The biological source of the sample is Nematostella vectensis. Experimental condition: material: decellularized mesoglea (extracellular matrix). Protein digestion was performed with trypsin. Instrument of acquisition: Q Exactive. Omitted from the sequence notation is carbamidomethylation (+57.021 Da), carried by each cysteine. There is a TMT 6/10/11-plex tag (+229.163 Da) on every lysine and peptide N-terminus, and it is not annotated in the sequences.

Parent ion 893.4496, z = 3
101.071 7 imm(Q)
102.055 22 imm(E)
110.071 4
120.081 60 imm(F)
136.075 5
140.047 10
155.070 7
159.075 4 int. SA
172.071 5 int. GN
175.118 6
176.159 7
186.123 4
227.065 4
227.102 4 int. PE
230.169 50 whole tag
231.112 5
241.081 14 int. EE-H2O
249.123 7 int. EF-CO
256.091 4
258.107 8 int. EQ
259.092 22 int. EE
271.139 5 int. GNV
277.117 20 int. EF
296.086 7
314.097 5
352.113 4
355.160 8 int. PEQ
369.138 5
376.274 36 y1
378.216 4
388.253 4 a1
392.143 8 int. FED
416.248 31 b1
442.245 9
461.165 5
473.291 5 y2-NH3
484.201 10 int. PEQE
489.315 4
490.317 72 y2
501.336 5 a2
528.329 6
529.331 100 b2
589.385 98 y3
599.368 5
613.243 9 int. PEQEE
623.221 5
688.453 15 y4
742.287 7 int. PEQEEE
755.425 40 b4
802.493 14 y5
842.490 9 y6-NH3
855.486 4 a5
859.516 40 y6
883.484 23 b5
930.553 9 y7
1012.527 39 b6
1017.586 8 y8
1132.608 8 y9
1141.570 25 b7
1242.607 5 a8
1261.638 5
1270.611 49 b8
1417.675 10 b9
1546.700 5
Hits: {"WLPEQEEEFEDSAGNVVNK": "very high"}
Modified residues: only the fixed ones
Precursor error: -0.3 ppm
Matched intensity: 88%
Cleavages seen: 17 of 18
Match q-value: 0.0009
Residues the ladder does not order: P3-E4